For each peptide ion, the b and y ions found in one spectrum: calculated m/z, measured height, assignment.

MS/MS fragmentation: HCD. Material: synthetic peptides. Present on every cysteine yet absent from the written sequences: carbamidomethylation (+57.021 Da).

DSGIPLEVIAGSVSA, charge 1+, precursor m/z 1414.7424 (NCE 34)
ion 177.087: 3 <y2>,
ion 203.066: 2 <b2>,
ion 260.088: 13 <b3>,
ion 276.155: 2 <y3>,
ion 373.172: 32 <b4>,
ion 420.209: 3 <y5>,
ion 470.225: 12 <b5>,
ion 491.246: 8 <y6>,
ion 583.309: 21 <b6>,
ion 604.330: 14 <y7>,
ion 703.398: 3 <y8>,
ion 712.351: 47 <b7>,
ion 811.420: 100 <b8>,
ion 924.504: 32 <b9>,
ion 995.541: 17 <b10>,
ion 1042.578: 8 <y11>,
ion 1052.562: 8 <b11>,
ion 1139.594: 4 <b12>

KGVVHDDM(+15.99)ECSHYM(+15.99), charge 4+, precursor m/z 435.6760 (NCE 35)
ion 166.053: 55 <y1>,
ion 261.163: 5 <b5 2+>,
ion 285.192: 5 <b3>,
ion 300.141: 4 <b8 3+>,
ion 318.677: 5 <b6 2+>,
ion 329.117: 28 <y2>,
ion 343.155: 4 <b9 3+>,
ion 357.123: 2 <y5 2+>,
ion 376.190: 100 <b7 2+>,
ion 384.261: 10 <b4>,
ion 449.708: 46 <b8 2+>,
ion 466.175: 11 <y3>,
ion 514.229: 16 <b9 2+>,
ion 521.319: 4 <b5>,
ion 553.208: 40 <y4>,
ion 713.238: 10 <y5>,
ion 751.373: 5 <b7>

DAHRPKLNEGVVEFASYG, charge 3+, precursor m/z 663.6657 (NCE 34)
ion 187.071: 12 <b2>,
ion 239.103: 81 <y2>,
ion 324.130: 19 <b3>,
ion 326.135: 9 <y3>,
ion 466.757: 4 <b8 2+>,
ion 480.231: 48 <b4>,
ion 531.278: 12 <b9 2+>,
ion 559.789: 20 <b10 2+>,
ion 609.323: 66 <b11 2+>,
ion 658.857: 47 <b12 2+>,
ion 723.378: 100 <b13 2+>,
ion 796.913: 31 <b14 2+>,
ion 818.463: 8 <b7>,
ion 832.431: 16 <b15 2+>,
ion 833.433: 7 <y15 2+>,
ion 875.947: 7 <b16 2+>,
ion 932.506: 6 <b8>,
ion 1061.549: 6 <b9>,
ion 1217.639: 6 <b11>

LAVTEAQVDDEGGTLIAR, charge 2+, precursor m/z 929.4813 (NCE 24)
ion 175.119: 9 <y1>,
ion 185.128: 19 <b2>,
ion 246.156: 30 <y2>,
ion 284.197: 15 <b3>,
ion 359.240: 15 <y3>,
ion 385.245: 15 <b4>,
ion 472.324: 10 <y4>,
ion 514.287: 18 <b5>,
ion 573.372: 4 <y5>,
ion 585.324: 20 <b6>,
ion 630.393: 8 <y6>,
ion 637.323: 2 <y12 2+>,
ion 672.841: 4 <y13 2+>,
ion 687.415: 29 <y7>,
ion 713.383: 27 <b7>,
ion 737.363: 3 <y14 2+>,
ion 787.886: 21 <y15 2+>,
ion 812.451: 21 <b8>,
ion 816.457: 17 <y8>,
ion 837.421: 16 <y16 2+>,
ion 872.939: 2 <y17 2+>,
ion 927.478: 5 <b9>,
ion 931.484: 22 <y9>,
ion 1042.505: 4 <b10>,
ion 1046.511: 100 <y10>,
ion 1145.580: 67 <y11>,
ion 1171.548: 4 <b11>,
ion 1228.569: 2 <b12>,
ion 1273.638: 58 <y12>,
ion 1344.675: 56 <y13>,
ion 1386.638: 3 <b14>,
ion 1473.718: 23 <y14>,
ion 1499.722: 2 <b15>,
ion 1574.766: 20 <y15>,
ion 1612.807: 3 <b16>,
ion 1673.834: 2 <y16>

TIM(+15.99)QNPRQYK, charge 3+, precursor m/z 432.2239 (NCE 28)
ion 147.113: 4 <y1>,
ion 215.139: 9 <b2>,
ion 310.176: 2 <y2>,
ion 346.198: 2 <y5 2+>,
ion 362.174: 1 <b3>,
ion 403.219: 3 <y6 2+>,
ion 438.235: 1 <y3>,
ion 467.249: 9 <y7 2+>,
ion 493.248: 1 <b8 2+>,
ion 540.766: 100 <y8 2+>,
ion 594.336: 1 <y4>,
ion 597.308: 12 <y9 2+>,
ion 691.389: 6 <y5>,
ion 805.432: 4 <y6>,
ion 933.490: 1 <y7>